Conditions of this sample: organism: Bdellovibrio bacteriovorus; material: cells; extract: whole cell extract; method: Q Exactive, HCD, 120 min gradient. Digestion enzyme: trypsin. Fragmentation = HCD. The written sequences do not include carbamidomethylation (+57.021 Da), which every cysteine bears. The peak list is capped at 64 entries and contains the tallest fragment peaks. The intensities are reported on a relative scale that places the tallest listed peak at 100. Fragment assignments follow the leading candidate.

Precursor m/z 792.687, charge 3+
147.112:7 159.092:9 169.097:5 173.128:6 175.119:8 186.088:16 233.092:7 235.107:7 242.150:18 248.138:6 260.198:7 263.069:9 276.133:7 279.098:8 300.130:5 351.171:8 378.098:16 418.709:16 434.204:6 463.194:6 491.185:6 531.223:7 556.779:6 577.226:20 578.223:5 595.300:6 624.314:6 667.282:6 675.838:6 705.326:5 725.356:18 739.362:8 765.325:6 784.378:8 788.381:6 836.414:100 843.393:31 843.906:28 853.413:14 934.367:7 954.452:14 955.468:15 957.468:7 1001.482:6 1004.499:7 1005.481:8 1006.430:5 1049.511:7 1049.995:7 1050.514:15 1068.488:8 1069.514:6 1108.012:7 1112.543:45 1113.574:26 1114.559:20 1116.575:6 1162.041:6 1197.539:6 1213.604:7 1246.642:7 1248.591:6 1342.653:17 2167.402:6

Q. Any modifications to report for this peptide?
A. Yes. Modification entry: oxidation on M11.

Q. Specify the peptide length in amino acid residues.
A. Residues: 21.

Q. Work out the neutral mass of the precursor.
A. That works out to 2375.039 Da: (m/z − 1.00728) × 3.

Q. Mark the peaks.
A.
m/z 147.112: y1
m/z 260.198: y2
m/z 595.300: y5
m/z 739.362: y7
m/z 836.414: y8
m/z 418.709: y8²⁺
m/z 1050.514: y10
m/z 1197.539: y11
m/z 186.088: b2
m/z 300.130: b3
m/z 463.194: b4
m/z 765.325: b7
m/z 934.367: b8-NH3
m/z 378.098: internal DM[Oxidation]D
m/z 577.226: internal PGSGYD
m/z 159.092: imm. W

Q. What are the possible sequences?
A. NANYSNTWIDM[Oxidation]DVPGSGYDLK
Certainty: 99%

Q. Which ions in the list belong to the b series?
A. b2, b3, b4 and b7.

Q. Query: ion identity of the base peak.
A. The peak at m/z 836.414 is the ion y8, which here means the last 8 residues (PGSGYDLK), charge 1+.

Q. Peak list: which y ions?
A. y1, y2, y5, y7, y8, y10 and y11.

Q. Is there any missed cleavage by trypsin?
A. There are none.